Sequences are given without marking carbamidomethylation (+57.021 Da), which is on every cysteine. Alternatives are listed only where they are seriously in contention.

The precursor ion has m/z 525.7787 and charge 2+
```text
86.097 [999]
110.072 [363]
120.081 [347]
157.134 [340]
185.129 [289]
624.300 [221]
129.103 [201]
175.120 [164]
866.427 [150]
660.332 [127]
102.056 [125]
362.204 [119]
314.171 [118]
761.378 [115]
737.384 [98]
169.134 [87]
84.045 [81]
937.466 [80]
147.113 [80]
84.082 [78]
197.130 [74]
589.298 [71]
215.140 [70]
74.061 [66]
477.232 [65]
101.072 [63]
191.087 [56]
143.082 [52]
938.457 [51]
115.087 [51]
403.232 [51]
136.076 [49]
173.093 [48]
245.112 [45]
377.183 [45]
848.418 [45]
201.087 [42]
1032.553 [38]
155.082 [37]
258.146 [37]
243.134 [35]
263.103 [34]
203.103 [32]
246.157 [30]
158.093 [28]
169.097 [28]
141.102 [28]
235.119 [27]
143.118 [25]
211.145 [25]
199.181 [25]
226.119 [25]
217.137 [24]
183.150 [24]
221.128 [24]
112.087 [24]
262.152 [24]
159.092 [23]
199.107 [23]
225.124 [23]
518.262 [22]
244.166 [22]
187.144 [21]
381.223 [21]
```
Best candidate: LAEIFDSQK
Estimated probability: 99%
Modifications: none; Formula: C47H75N11O16; Calculated monoisotopic mass: 1049.5393 Da; Precursor mass error: +3.3 ppm; Matched intensity: 65%; Bonds covered: 7 of 8; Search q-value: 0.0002; From protein: Ribosome-binding ATPase YchF (ychF, A0ABY3YZZ4); Location: 54-62; Protein's organism: Streptomyces rimosus
Matched peaks:
| m/z | ion |
|---|---|
| 147.113 | y1 |
| 362.204 | y3 |
| 477.232 | y4 |
| 624.300 | y5 |
| 737.384 | y6 |
| 866.427 | y7 |
| 937.466 | y8 |
| 185.129 | b2 |
| 314.171 | b3 |
| 129.103 | y1-H2O |
| 258.146 | y2-NH3 |
| 848.418 | y7-H2O |
| 157.134 | a2 |
| 173.093 | internal AE-CO |
| 201.087 | internal AE |
| 215.140 | internal EI-CO |
| 225.124 | internal EI-H2O |
| 243.134 | internal EI |
| 263.103 | internal FD |
| 84.045 | immonium E-H2O |
| 84.082 | immonium K-NH3 |
| 86.097 | immonium L/I |
| 101.072 | immonium Q |
| 102.056 | immonium E |
| 120.081 | immonium F |

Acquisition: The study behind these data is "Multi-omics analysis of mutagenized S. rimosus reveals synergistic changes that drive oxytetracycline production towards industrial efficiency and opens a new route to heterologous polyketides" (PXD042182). Source species: Streptomyces rimosus subsp. rimosus. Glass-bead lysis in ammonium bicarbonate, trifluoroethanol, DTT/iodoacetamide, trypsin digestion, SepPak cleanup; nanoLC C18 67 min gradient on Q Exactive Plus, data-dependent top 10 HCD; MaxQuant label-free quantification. The sample was digested using trypsin. Fragment peaks have been charge-reduced to 1+ wherever their charge could be determined.